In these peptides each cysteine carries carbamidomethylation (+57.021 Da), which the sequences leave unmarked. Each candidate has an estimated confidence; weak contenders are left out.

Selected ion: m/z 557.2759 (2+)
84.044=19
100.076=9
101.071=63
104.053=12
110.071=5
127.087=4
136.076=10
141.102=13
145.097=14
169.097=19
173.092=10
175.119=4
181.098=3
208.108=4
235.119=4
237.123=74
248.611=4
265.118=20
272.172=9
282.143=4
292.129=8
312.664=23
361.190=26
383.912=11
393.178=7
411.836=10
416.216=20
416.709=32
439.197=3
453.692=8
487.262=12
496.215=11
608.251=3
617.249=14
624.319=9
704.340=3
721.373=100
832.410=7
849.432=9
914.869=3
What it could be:
  TYQPHNTPR (near certain, 99%)
Modifications: none
Monoisotopic mass: 1112.5363 Da
Precursor error: +0.8 ppm
Matched intensity: 74%
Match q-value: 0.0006
Protein: Large ribosomal subunit protein bL34 (rpmH, P66246)
Organism: Helicobacter pylori
Precursor neutral mass: 1112.537 Da
Order not fixed by the main ion series: T1-Y2, N6-T7
Fragment assignments: 721.373 y6, 237.123 a2, 101.071 Imm-Q, 416.709 y7-NH3^2, 361.190 y6^2, 312.664 y5^2, 265.118 b2, 416.216 y7-H2O^2, 84.044 Imm-Q-NH3, 487.262 y4, 136.076 Imm-Y, 849.432 y7, 624.319 y5, 272.172 y2, 292.129 int YQ, 393.178 b3, 832.410 y7-NH3, 110.071 Imm-H, 235.119 int PH, 175.119 y1

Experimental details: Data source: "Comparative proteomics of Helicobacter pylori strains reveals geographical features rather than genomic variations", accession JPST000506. Sample details: organism: Helicobacter pylori. Cleaved with trypsin.